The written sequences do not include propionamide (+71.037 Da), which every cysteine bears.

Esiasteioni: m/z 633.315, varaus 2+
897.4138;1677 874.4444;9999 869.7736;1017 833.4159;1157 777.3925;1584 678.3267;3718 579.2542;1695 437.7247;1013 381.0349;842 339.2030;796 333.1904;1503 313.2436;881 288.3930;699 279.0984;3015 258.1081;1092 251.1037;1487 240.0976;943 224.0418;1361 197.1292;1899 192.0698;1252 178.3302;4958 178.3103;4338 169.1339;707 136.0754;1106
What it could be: {"YDIPVVMDSAR": "high, 99%"}
Chemical formula: C55H88N14O18S
Explained intensity: 57%
Stretches of unproven order: Y1-D2, M7-D8, S9-R11
Explained peaks:
897.4138;1677[unknown] 874.4444;9999[y8] 869.7736;1017[unknown] 833.4159;1157[unknown] 777.3925;1584[y7] 678.3267;3718[y6] 579.2542;1695[y5] 437.7247;1013[y8++] 381.0349;842[unknown] 339.2030;796[unknown] 333.1904;1503[y3] 313.2436;881[unknown] 288.3930;699[unknown] 279.0984;3015[b2] 258.1081;1092[unknown] 251.1037;1487[a2] 240.0976;943[unknown] 224.0418;1361[unknown] 197.1292;1899[int. PV] 192.0698;1252[unknown] 178.3302;4958[unknown] 178.3103;4338[unknown] 169.1339;707[int. PV-CO] 136.0754;1106[imm(Y)]

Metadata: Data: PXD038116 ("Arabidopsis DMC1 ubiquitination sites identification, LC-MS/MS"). Sample conditions: organism: Arabidopsis thaliana; material: recombinant DMC1 protein purified from Escherichia coli; treatment: in vitro ubiquitination assay. The protein sample was treated with trypsin for digestion. The instrument used was Orbitrap Fusion Lumos.